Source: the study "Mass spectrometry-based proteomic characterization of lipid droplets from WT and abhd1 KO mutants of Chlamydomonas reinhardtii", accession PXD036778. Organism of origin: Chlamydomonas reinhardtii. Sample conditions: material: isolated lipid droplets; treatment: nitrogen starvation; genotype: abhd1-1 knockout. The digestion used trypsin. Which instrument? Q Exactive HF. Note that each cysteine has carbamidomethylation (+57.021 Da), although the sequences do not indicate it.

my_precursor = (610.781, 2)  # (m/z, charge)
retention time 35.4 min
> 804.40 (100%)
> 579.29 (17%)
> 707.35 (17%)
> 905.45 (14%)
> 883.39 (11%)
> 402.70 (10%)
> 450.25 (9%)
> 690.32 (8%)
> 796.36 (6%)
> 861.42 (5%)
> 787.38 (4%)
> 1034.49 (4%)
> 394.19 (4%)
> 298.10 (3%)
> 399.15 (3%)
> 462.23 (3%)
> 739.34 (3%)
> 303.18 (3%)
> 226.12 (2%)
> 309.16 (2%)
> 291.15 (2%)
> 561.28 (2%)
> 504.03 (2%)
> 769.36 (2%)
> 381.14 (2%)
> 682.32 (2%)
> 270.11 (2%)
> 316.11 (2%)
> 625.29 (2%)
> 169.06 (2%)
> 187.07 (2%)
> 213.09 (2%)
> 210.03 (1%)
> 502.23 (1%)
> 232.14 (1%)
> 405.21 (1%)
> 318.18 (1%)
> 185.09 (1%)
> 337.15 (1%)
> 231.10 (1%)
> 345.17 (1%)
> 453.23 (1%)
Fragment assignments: 232.14 = y2+ +GR, 303.18 = y3+ +A, 450.25 = y4+ +F, 579.29 = y5+ +E, 707.35 = y6+ +Q, 804.40 = y7+ +P, 402.70 = y7++, 905.45 = y8+ +T, 453.23 = y8++, 1034.49 = y9+ +E, 187.07 = b2+ +EG, 316.11 = b3+ +E, 561.28 = y5-H2O+, 690.32 = y6-NH3+, 345.17 = y6-H2O++, 787.38 = y7-NH3+, 394.19 = y7-NH3++, 169.06 = b2-H2O+, 298.10 = b3-H2O+, 399.15 = b4-H2O+, 213.09 = internal-ET-H2O, 226.12 = internal-PQ, 231.10 = internal-ET, 502.23 = internal-PQEF
Putative peptide: EGETPQEFAGR (very high)
Modifications: none | Formula: C51H77N15O20 | Backbone bonds with an ion: 8 of 10 | Protein match: Glycerol-3-phosphate acyltransferase (CHLRE_06g273250v5, H9CTH0) | Location: 351-361